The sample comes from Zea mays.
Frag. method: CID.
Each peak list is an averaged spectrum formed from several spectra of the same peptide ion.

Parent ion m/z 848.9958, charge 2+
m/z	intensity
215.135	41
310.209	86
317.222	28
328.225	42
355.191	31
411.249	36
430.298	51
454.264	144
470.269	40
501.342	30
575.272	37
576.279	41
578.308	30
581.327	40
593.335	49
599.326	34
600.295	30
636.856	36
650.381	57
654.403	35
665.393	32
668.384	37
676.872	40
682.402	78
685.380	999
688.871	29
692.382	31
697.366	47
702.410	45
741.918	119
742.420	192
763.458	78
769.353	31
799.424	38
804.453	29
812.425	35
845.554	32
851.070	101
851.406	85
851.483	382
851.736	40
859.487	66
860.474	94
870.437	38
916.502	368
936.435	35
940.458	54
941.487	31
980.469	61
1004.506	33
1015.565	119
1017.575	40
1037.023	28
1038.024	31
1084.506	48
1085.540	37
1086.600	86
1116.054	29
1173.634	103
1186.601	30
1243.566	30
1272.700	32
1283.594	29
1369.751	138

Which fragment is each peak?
[(430.298, "y4"), (501.342, "y5 +A"), (859.487, "y9"), (916.502, "y10 +G"), (1015.565, "y11 +V"), (1086.600, "y12 +A"), (1173.634, "y13 +S"), (1272.700, "y14 +V"), (636.856, "y14 2+"), (1369.751, "y15 +P"), (685.380, "y15 2+"), (741.918, "y16 2+ +I"), (215.135, "b2 +IT"), (328.225, "b3 +I"), (682.402, "b7"), (578.308, "y13-H2O 2+"), (676.872, "y15-NH3 2+"), (310.209, "b3-H2O"), (763.458, "b8-H2O"), (654.403, "a7"), (355.191, "PVSA internal"), (411.249, "TIPV internal"), (454.264, "PVSAV internal"), (742.420, "y16 2+ 13C")]

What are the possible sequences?
ITIPVSAVGGTEAALLGK - 0.99

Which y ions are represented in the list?
y4, y5, y9, y10, y11, y12, y13, y14, y15 and y16.

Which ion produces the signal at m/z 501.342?
m/z 501.342 = y5; the last 5 residues (ALLGK), charge 1+.

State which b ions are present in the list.
b2, b3 and b7.

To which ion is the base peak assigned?
m/z 685.380 is y15 2+: the last 15 residues (PVSAVGGTEAALLGK), charge 2+.